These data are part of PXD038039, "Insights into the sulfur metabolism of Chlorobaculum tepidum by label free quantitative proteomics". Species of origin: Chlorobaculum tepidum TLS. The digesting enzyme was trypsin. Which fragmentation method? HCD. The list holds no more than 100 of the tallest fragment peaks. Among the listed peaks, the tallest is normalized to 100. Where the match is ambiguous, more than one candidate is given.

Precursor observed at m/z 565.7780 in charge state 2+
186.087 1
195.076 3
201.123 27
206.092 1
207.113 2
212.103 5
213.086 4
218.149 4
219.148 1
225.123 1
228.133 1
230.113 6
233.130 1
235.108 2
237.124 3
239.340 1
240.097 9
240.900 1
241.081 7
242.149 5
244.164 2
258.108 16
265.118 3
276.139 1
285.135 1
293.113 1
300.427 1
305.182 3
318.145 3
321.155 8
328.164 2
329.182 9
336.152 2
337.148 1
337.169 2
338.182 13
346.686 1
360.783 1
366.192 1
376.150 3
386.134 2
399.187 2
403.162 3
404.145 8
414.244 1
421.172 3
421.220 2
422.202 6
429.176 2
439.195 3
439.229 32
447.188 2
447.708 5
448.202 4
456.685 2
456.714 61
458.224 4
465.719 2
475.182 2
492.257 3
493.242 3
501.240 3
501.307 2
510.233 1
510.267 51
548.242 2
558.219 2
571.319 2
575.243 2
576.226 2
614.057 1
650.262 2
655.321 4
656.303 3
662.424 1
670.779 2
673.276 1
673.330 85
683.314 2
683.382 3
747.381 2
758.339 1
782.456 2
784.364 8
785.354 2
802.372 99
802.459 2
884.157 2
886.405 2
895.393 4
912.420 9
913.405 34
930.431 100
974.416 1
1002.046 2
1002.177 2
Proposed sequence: SLQEYATYR (0.99)
Monoisotopic mass: 1129.5404 Da; Intensity explained: 82%; Protein's organism: Chlorobaculum tepidum; Observed mass: 1129.541 Da; Residues the ladder does not order: S1-L2, Y8-R9
Peaks accounted for: b2 201.123, int. YA-CO 207.113, int. QE-CO 230.113, int. YA 235.108, int. TY-CO 237.124, int. QE-H2O 240.097, int. LQ 242.149, int. QE 258.108, int. TY 265.118, int. EY 293.113, y2-NH3 321.155, y5-H2O(2+) 328.164, b3 329.182, y5(2+) 337.169, y2 338.182, int. QEY-H2O 403.162, int. QEY 421.172, y3-H2O 421.220, y3-NH3 422.202, y3 439.229, y7-H2O(2+) 456.714, b4 458.224, y7(2+) 465.719, y4-H2O 492.257, y4-NH3 493.242, y4 510.267, y5-H2O 655.321, y5-NH3 656.303, y5 673.330, y6-H2O 784.364, y6-NH3 785.354, y6 802.372, y7-H2O 912.420, y7-NH3 913.405, y7 930.431